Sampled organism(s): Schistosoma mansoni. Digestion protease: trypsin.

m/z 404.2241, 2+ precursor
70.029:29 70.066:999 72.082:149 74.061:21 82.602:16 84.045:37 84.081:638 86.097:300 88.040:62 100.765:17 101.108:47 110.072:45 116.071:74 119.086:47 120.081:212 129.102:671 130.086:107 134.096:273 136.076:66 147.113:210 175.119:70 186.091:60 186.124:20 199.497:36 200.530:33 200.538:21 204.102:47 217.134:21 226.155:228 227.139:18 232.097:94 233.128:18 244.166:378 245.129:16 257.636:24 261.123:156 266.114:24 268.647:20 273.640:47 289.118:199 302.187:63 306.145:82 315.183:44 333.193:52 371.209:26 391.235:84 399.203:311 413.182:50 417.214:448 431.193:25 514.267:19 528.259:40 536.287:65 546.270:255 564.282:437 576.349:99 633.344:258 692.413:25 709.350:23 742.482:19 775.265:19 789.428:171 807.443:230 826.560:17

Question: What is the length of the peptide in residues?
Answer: The peptide is 8 residues long.

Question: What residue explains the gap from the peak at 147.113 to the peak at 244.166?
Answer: The difference is 97.053, which corresponds to proline (P), residue mass 97.053.

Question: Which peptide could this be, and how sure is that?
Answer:
- SGSKGFPK (prob. 95%)

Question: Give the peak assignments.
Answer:
70.066  imm. P
129.102  y1-H2O
84.081  imm. K-NH3
417.214  b5
564.282  b6
244.166  y2
399.203  b5-H2O
546.270  b6-H2O
807.443  p
226.155  y2-H2O
120.081  imm. F
147.113  y1
130.086  y1-NH3
576.349  y5
232.097  b3
391.235  y3
536.287  a6
333.193  KGF internal
273.640  b6-H2O++
101.108  imm. K
217.134  FP-CO internal
186.124  KG internal
227.139  y2-NH3
245.129  FP internal

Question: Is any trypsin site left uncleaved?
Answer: 1 altogether: after K4.